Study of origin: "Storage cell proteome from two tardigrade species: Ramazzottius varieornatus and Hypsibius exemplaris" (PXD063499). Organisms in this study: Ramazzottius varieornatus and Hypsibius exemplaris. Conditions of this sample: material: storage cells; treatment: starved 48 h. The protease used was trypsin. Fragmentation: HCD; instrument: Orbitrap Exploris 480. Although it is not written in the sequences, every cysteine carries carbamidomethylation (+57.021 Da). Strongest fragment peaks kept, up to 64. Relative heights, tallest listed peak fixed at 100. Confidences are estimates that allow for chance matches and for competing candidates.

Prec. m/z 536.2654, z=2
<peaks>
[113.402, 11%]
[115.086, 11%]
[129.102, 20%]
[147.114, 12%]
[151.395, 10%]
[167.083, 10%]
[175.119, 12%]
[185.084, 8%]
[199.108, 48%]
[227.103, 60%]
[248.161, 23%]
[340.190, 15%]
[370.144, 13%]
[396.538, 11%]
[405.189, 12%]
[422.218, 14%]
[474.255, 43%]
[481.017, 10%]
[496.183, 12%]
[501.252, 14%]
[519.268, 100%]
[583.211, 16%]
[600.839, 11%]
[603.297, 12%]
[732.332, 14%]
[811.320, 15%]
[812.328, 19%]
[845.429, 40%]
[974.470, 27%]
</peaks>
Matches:
1. PELEEPETK 99%
Precursor mass error: +2.9 ppm; Matched intensity: 50%; Cleavages seen: 7 of 8; Source protein: Uncharacterized protein (BV898_06842, A0A1W0WVI5); Species: Hypsibius exemplaris; Order taken from the database: P6-E7
Assignments: {"129.102": "y1-H2O", "147.114": "y1", "199.108": "a2", "227.103": "b2", "248.161": "y2", "340.190": "b3", "474.255": "y4", "603.297": "y5", "732.332": "y6", "845.429": "y7", "974.470": "y8"}